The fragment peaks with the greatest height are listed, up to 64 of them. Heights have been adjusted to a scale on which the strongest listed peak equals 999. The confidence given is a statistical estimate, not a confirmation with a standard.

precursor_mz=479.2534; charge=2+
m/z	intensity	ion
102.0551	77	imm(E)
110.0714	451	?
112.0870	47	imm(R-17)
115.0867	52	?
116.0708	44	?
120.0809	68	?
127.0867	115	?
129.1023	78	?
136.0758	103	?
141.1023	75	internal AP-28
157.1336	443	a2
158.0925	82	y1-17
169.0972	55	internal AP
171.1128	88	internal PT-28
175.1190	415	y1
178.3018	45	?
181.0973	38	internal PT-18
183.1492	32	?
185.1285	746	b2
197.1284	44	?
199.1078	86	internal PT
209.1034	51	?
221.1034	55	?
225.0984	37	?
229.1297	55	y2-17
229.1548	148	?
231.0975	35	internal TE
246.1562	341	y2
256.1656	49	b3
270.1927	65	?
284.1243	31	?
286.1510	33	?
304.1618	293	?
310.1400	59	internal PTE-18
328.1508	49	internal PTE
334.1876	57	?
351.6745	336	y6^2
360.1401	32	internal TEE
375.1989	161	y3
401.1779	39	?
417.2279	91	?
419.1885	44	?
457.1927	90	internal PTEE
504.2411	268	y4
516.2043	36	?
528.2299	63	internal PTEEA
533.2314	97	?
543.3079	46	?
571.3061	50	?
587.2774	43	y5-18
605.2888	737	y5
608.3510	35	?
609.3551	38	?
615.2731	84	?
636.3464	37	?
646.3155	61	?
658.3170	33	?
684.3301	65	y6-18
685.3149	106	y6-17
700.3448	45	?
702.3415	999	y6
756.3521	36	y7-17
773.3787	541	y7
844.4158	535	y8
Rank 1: IAAPTEEAR
Estimated probability: 99%
Lower-ranked matches: none found
PTMs: none; Share of listed intensity explained: 73%; Cleavages seen: 8 of 8; From protein: Peptidase A1 domain-containing protein (O3P69_004967, A0AAW0UAD2); Position in protein: 303-311; Species: Scylla paramamosain; Order not shown by the fragments: none

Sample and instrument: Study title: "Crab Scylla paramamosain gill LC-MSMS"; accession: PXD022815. Origin (species): Scylla paramamosain. Enzyme used for proteolysis: trypsin. The measurements used Orbitrap Fusion Lumos as the mass spectrometer and HCD for fragmentation.